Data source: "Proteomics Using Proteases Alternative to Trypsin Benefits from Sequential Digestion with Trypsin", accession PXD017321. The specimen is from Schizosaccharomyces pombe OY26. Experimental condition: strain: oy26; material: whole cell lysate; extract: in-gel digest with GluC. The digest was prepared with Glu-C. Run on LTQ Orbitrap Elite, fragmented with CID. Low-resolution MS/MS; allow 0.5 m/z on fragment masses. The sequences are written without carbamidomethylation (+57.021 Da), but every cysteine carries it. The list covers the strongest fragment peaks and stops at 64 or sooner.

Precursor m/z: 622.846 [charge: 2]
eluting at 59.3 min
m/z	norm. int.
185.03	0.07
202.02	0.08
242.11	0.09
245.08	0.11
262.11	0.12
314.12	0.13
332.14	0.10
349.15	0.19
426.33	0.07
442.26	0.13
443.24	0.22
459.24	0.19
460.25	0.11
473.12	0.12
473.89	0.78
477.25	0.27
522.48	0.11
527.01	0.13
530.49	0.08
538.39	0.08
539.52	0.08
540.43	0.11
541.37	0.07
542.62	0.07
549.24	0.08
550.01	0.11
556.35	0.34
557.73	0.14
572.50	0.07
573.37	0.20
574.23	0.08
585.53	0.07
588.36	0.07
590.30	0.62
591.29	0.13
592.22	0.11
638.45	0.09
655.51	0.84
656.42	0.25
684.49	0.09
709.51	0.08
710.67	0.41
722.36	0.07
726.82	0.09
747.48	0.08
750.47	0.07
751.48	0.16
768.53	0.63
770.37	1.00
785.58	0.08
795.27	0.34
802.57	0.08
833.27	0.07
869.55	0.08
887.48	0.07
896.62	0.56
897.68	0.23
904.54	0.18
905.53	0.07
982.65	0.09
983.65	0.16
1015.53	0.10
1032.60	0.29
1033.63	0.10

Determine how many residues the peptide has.
11 residues in total.

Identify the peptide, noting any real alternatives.
VLKTNVLQSNE, 99%

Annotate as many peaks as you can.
[(262.11, "y2 +NE"), (349.15, "y3 +S"), (477.25, "y4 +Q"), (590.30, "y5 +L"), (904.54, "y8 +TNV"), (1032.60, "y9 +K"), (442.26, "b4"), (556.35, "b5 +N"), (655.51, "b6 +V"), (768.53, "b7 +L"), (896.62, "b8 +Q"), (983.65, "b9 +S"), (245.08, "y2-NH3"), (332.14, "y3-NH3"), (459.24, "y4-H2O"), (887.48, "y8-NH3"), (1015.53, "y9-NH3"), (538.39, "b5-H2O"), (638.45, "b6-NH3"), (750.47, "b7-H2O"), (751.48, "b7-NH3"), (573.37, "y10++ or y5-NH3"), (591.29, "y5 iso1"), (656.42, "b6 iso1"), (897.68, "b8 iso1"), (905.53, "y8 iso1"), (1033.63, "y9 iso1")]

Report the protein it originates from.
26S proteasome regulatory subunit 8 homolog (let1, P41836), residues 4 to 14.

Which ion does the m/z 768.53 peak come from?
m/z 768.53 = b7; the first 7 residues (VLKTNVL), charge 1+.

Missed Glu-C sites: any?
It has none.

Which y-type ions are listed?
y2, y3, y4, y5, y8 and y9.